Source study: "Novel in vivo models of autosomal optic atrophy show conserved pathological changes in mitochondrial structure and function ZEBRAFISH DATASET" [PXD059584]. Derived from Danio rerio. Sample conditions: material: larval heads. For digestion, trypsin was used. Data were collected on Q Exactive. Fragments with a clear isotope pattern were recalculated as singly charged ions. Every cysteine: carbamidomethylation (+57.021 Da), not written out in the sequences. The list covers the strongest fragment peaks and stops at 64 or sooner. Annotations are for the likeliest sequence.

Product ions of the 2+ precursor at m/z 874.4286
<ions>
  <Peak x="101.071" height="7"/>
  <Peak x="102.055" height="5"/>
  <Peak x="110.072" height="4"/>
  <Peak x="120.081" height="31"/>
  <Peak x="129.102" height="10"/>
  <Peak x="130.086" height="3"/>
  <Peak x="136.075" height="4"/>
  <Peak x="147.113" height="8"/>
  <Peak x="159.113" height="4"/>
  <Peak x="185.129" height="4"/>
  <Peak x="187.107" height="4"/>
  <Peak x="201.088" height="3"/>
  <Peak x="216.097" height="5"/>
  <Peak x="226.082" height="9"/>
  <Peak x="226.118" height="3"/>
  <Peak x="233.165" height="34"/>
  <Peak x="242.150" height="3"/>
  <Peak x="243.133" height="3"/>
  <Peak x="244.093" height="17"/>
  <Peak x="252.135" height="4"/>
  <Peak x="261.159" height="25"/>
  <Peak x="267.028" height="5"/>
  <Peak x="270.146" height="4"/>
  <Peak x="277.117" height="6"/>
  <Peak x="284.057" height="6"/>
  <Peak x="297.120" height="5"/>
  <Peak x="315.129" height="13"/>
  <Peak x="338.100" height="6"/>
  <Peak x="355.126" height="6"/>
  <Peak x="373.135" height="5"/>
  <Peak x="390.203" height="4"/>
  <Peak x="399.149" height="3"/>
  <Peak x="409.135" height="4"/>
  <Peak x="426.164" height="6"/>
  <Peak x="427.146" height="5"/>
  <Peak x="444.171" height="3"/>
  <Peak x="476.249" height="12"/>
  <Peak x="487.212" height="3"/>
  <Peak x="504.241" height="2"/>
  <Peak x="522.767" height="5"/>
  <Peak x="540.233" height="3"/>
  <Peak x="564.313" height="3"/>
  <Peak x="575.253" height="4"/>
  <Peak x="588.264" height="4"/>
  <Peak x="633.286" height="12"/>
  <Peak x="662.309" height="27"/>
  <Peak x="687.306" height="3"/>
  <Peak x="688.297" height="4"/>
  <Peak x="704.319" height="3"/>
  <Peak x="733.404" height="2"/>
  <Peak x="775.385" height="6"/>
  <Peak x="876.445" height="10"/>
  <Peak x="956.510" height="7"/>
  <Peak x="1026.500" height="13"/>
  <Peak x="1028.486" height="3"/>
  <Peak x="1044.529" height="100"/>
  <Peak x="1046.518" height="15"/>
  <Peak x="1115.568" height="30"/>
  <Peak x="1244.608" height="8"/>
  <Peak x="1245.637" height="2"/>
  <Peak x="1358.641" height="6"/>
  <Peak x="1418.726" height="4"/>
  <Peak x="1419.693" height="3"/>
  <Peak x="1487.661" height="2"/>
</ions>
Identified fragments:
* 102.055 = imm E
* 120.081 = imm F
* 129.102 = y(1)-H2O
* 130.086 = y(1)-NH3
* 147.113 = y(1)
* 201.088 = EA internal
* 216.097 = NT internal
* 226.082 = EN-H2O internal
* 233.165 = a(2)
* 244.093 = EN internal
* 252.135 = PAT-H2O internal
* 261.159 = b(2)
* 270.146 = PAT internal
* 277.117 = FE internal
* 297.120 = NEA-H2O internal
* 315.129 = NEA internal
* 355.126 = ENE-H2O internal
* 373.135 = ENE internal
* 390.203 = b(3)
* 444.171 = ENEA internal
* 476.249 = y(4)
* 487.212 = b(4)-NH3
* 504.241 = b(4)
* 522.767 = y(10)(2+)
* 588.264 = y(5)-NH3
* 633.286 = b(5)
* 662.309 = y(6)
* 687.306 = b(6)-NH3
* 704.319 = b(6)
* 775.385 = y(7)
* 876.445 = y(8)
* 1044.529 = y(10)
* 1115.568 = y(11)
* 1244.608 = y(12)
* 1358.641 = y(13)
Matches: {"LFENEAPATIGENTNK": 0.98}
Modifications: none | Precursor error: +0.1 ppm | Share of listed intensity explained: 76% | Bond coverage: 10 of 15 | Measured neutral mass: 1746.843 Da | Residues the ladder does not order: L1-F2, P7-A8, G11-E12, N13-N15